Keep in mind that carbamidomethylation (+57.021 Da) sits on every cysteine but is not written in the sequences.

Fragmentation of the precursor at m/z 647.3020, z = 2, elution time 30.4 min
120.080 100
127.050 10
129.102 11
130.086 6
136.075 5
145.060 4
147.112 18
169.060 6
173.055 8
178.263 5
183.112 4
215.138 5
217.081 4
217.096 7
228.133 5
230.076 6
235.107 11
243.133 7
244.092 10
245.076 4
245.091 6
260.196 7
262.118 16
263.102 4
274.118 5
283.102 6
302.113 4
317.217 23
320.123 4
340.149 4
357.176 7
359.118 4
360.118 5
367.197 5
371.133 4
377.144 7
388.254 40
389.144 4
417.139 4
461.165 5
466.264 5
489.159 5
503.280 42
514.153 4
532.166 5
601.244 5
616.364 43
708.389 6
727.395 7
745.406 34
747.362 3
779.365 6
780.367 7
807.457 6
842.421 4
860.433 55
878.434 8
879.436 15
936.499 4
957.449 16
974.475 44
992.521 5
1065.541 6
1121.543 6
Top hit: GDFNDEIDAGLK
Confidence: 0.99
Could also be: none
Elemental formula: C55H84N14O22; Calculated monoisotopic mass: 1292.5885 Da; Precursor mass error: +0.8 ppm; Intensity explained: 77%; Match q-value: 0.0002; Neutral mass: 1292.589 Da
Annotation: imm(F) at 120.080 | y8 at 860.433 | y9 at 974.475 | y6 at 616.364 | y5 at 503.280 | y4 at 388.254 | y7 at 745.406 | y3 at 317.217 | y1 at 147.112 | y9-NH3 at 957.449 | internal FN at 262.118 | y1-H2O at 129.102 | internal DF-CO at 235.107 | internal DAG at 244.092 | b2 at 173.055 | y7-H2O at 727.395 | internal DFN at 377.144 | internal EI at 243.133 | internal IDAG at 357.176 | y2 at 260.196 | y1-NH3 at 130.086 | y10 at 1121.543 | internal ND at 230.076 | internal EI-CO at 215.138 | b5-NH3 at 532.166 | a2 at 145.060 | internal NDE at 359.118 | b3 at 320.123 | b3-H2O at 302.113 | internal DE at 245.076 | internal DF at 263.102 | internal DE-CO at 217.081 | b4-NH3 at 417.139 | y8-H2O at 842.421

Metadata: The protease used was trypsin. Spectra were acquired by HCD fragmentation; the instrument was Orbitrap Fusion Lumos.